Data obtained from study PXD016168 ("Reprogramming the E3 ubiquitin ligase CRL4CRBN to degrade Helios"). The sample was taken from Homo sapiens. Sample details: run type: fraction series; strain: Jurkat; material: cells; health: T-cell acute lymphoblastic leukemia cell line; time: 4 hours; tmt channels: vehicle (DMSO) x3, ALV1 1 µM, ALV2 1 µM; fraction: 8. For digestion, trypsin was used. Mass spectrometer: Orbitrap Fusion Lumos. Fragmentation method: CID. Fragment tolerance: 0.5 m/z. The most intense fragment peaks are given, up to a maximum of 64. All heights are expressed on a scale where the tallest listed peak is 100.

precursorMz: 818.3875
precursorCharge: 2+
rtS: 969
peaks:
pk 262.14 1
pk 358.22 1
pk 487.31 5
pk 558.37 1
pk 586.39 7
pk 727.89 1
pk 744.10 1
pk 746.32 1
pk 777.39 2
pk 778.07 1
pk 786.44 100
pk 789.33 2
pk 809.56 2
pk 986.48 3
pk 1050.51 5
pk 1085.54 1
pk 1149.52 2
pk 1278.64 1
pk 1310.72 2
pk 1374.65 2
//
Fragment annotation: y2 262.14; y9 1050.51; y10 1149.52; b1 358.22; b2 487.31; b3 586.39; b10 1374.65; y7-NH3 789.33; a3 558.37
Best match: (+229.16)-QEVPM(+15.99)C(+57.02)TGPESR (prob. 90%)
Molecular formula: C63[13C]4H111N18[15N]O24S2; Monoisotopic mass: 1634.7595 Da; Precursor mass error: +0.6 ppm; Share of listed intensity explained: 19%; Cleavages seen: 4 of 11; Protein: Constitutive coactivator of peroxisome proliferator-activated receptor gamma (FAM120B, Q96EK7); Protein positions: 351-362; Protein's organism: Homo sapiens; Order not fixed by the main ion series: P4-E10, S11-R12